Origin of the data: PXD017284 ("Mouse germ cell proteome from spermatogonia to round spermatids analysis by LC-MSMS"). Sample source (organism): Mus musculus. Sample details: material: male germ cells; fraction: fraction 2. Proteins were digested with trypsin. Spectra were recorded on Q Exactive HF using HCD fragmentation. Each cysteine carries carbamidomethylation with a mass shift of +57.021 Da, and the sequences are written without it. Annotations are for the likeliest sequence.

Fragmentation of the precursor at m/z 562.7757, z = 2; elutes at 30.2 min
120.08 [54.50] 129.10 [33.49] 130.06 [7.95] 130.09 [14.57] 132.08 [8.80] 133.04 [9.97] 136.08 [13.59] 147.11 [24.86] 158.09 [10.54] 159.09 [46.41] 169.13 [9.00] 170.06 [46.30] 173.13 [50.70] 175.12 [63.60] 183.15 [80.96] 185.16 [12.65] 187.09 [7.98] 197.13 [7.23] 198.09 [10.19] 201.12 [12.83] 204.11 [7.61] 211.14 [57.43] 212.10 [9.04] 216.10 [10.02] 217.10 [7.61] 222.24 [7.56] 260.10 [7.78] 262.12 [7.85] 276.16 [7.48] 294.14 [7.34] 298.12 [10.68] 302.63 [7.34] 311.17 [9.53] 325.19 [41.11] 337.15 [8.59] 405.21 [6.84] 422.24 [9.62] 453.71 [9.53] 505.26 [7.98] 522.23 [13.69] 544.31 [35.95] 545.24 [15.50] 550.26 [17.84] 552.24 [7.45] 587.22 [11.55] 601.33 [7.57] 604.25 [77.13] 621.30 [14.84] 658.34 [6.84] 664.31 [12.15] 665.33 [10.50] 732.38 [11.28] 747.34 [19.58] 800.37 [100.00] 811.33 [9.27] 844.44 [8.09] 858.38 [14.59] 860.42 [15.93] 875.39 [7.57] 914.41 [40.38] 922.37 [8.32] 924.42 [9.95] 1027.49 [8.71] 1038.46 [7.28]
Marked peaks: C(cam) immonium (133.04) | y1-NH3 (158.09) | int PV-CO (169.13) | y1 (175.12) | a2 (183.15) | int PV (197.13) | b2 (211.14) | int NP (212.10) | y5²⁺ (302.63) | int NPV (311.17) | b3 (325.19) | b4-NH3 (405.21) | b4 (422.24) | y5-NH3 (587.22) | b6-NH3 (601.33) | y5 (604.25) | y7 (800.37) | y8 (914.41) | y9 (1027.49)
Top candidate: PLNPVPGCDR [good, 90%] / TVQMIM[+15.9949]ETR [speculative, 10%]
Different peptides fit this precursor.
Mods: only the fixed ones; Elemental formula: C47H77N15O15S; Calculated mass: 1123.5444 Da; Cleavages seen: 6 of 9; Observed mass: 1123.537 Da